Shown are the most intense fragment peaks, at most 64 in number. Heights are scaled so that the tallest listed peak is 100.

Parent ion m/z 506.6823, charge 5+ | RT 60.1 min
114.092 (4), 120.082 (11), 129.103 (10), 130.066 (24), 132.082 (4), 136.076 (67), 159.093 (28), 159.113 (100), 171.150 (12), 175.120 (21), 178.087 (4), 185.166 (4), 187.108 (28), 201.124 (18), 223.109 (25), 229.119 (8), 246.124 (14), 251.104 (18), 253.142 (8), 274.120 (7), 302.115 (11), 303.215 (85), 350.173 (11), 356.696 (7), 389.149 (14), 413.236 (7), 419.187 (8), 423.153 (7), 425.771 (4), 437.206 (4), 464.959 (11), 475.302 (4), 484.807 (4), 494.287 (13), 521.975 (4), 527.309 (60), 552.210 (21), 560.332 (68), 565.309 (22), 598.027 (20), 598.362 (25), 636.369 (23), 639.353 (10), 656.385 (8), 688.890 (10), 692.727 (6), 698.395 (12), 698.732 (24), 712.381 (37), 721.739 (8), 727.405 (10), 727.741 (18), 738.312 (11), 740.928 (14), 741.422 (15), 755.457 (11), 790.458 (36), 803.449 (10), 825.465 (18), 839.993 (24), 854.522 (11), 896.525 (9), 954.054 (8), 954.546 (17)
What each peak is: {"y1": 175.12, "y2": 303.22, "y4": 565.31, "y5": 712.38, "y5^2+": 356.70, "y6": 825.47, "y6^2+": 413.24, "y12^2+": 740.93, "y12^3+": 494.29, "y13^2+": 790.46, "y13^3+": 527.31, "y14^2+": 839.99, "y14^3+": 560.33, "y15^3+": 598.03, "y16^2+": 954.05, "y16^3+": 636.37, "y17^3+": 698.40, "y18^3+": 727.41, "b2": 187.11, "b3": 350.17, "b4": 437.21, "b6": 738.31, "a2": 159.11, "internal-DI-CO": 201.12, "internal-YS-CO": 223.11, "internal-DI": 229.12, "internal-SW-CO": 246.12, "internal-YS": 251.10, "internal-SW": 274.12, "internal-WD": 302.12, "internal-SWD": 389.15, "internal-YSWD": 552.21, "immonium F": 120.08, "immonium Y": 136.08, "immonium W": 159.09, "y15^3+ iso1": 598.36, "y17^3+ iso1": 698.73, "y18^3+ iso1": 727.74}
Proposed peptide: SVYSWDIVVQRVGSKLFFDKR (very strong, 99%)
Formula: C118H181N31O31; Calculated mass: 2528.3540 Da; Cleavages seen: 13 of 20; Protein match: Eukaryotic translation initiation factor 3 subunit D (EIF3D, O15371); Position in protein: 261-281; Residues the ladder does not order: S1-V2, Q10-K15, F18-D19

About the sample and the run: Sample organism: Homo sapiens. Cleaved with trypsin. Note that fragmentation was by HCD.